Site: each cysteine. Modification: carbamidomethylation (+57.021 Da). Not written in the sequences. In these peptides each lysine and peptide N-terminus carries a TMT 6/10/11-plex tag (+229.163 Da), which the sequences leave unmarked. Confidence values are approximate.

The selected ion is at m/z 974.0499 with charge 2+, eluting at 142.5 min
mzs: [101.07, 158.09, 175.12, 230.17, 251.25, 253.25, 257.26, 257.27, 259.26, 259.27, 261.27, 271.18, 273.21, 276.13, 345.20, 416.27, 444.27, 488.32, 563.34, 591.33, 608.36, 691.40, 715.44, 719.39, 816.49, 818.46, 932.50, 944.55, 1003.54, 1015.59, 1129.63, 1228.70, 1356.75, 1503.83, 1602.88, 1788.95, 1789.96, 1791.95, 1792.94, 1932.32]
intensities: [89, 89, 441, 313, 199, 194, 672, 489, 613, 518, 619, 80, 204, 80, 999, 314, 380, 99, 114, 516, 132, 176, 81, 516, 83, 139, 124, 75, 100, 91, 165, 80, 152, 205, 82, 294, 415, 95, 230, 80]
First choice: DVFQVNAQTGAVSLIR
Reliability: confident
Alternative assignments: nothing close
Modifications: only the fixed ones
Formula: C83[13C]4H144N23[15N]O26
Explained intensity: 54%
Backbone bonds with an ion: 11 of 15
Neutral mass: 1946.085 Da
Residues the ladder does not order: G10-V12, S13-I15
Annotated peaks: 175.12 = y1; 488.32 = y4; 715.44 = y7; 816.49 = y8; 944.55 = y9; 1015.59 = y10; 1129.63 = y11; 1228.70 = y12; 1356.75 = y13; 1503.83 = y14; 1602.88 = y15; 345.20 = b1; 444.27 = b2; 591.33 = b3; 719.39 = b4; 818.46 = b5; 932.50 = b6; 1003.54 = b7; 158.09 = y1-NH3; 271.18 = y2-NH3; 416.27 = a2; 563.34 = a3; 691.40 = a4; 276.13 = FQ internal; 101.07 = imm Q; 230.17 = whole tag

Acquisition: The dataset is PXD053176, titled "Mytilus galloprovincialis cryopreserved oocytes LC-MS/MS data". Taxonomy: Mytilus galloprovincialis. Conditions of this sample: material: oocytes; multiplexed conditions: seawater control, DMSO 1.5 M, ethylene glycol 1.5 M, each cryoprotectant with flash freezing or monitored slow freezing; fraction: 6. Proteins were digested with trypsin. What were the spectra measured on? LTQ Orbitrap Elite.